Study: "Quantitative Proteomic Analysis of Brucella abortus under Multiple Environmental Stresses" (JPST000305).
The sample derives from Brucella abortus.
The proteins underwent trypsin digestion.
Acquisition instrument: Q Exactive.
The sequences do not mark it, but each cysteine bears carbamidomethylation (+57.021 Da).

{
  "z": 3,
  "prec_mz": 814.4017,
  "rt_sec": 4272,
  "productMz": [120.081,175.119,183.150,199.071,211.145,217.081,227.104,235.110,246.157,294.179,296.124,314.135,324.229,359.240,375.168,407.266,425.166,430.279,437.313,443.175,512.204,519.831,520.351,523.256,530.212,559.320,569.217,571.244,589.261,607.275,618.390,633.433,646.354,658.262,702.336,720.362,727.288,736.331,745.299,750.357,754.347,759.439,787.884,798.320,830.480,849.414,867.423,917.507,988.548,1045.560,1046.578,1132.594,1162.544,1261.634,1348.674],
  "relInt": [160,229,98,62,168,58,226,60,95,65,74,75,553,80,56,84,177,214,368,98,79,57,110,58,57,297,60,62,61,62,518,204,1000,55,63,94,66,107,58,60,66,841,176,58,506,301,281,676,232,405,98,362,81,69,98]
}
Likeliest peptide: FSGTVDFLPESESGASALSEALAR
Match confidence: confident
PTMs: none; Molecular formula: C106H165N27O39; Precursor error: +3.1 ppm; Matched intensity: 72%; Measured neutral mass: 2440.183 Da; Order taken from the database: F1-S2, G3-D6, P9-E10
Fragment ions: 120.081 imm F; 175.119 y(1); 183.150 int(LP-CO); 199.071 int(ES-H2O); 211.145 int(LP); 217.081 int(ES); 227.104 int(PE); 235.110 b(2); 246.157 y(2); 296.124 int(PES-H2O); 314.135 int(PES); 359.240 y(3); 375.168 b(4)-H2O; 430.279 y(4); 443.175 int(PESE); 530.212 int(PESES); 559.320 y(5); 589.261 b(6)-H2O; 607.275 b(6); 646.354 y(6); 736.331 b(7)-H2O; 754.347 b(7); 759.439 y(7); 787.884 y(16)^2; 830.480 y(8); 849.414 b(8)-H2O; 867.423 b(8); 917.507 y(9); 988.548 y(10); 1045.560 y(11); 1132.594 y(12); 1162.544 b(11)-H2O; 1261.634 y(13); 1348.674 y(14)